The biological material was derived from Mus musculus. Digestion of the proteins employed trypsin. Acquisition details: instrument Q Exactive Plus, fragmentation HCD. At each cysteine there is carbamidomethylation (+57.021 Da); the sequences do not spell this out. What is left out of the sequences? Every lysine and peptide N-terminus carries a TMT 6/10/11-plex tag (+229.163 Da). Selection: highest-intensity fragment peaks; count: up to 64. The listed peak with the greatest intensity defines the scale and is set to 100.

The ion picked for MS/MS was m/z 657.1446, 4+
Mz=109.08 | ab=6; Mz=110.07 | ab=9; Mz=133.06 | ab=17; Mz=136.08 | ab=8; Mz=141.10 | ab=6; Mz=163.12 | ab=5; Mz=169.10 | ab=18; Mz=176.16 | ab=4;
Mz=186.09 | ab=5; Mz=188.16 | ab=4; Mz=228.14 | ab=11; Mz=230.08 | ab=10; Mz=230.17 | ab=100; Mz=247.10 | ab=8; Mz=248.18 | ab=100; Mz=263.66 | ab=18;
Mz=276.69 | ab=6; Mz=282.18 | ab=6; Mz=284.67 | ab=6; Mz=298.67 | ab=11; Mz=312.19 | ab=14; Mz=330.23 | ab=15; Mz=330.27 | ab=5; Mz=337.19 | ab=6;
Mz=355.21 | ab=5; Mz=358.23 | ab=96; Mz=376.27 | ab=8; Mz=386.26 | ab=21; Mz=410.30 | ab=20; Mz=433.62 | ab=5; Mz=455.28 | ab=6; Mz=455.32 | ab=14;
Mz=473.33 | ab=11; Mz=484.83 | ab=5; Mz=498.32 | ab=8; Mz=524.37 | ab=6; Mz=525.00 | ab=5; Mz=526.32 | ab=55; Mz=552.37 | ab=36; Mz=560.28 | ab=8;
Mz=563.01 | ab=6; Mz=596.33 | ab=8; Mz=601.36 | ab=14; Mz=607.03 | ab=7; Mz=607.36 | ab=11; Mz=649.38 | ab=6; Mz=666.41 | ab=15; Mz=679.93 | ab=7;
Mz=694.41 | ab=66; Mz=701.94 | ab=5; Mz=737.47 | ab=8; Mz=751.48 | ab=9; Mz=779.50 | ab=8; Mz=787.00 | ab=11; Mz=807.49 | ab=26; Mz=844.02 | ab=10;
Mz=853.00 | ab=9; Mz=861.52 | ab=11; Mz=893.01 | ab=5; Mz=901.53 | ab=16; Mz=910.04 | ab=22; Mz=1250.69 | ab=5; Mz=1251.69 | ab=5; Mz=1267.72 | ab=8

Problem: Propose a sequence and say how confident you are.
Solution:
- QPAPALPPKPPKPTTVANN: confident

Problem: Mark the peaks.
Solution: y1+ = 133.06; y2-NH3+ = 230.08; whole tag = 230.17; y2+ = 247.10; int(PAL) = 282.18; a1+ = 330.23; int(PAPA) = 337.19; b1+ = 358.23; b2+ = 455.28; a3+ = 498.32; b3+ = 526.32; int(PPK) = 552.37; y13+++ = 607.03; y13+++ 13C = 607.36; a5+ = 666.41; b9++ = 679.93; b5+ = 694.41; a6+ = 779.50; b6+ = 807.49; y12-NH3++ = 853.00; y12++ = 861.52; y13-NH3++ = 901.53; y13++ = 910.04; y10-NH3+ = 1250.69; y10-NH3+ 13C = 1251.69; y10+ = 1267.72

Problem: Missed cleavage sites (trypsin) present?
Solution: None were missed.

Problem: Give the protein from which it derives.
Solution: Phosphatidylinositol 3-kinase regulatory subunit alpha (Pik3r1, P26450), residues 302 to 320.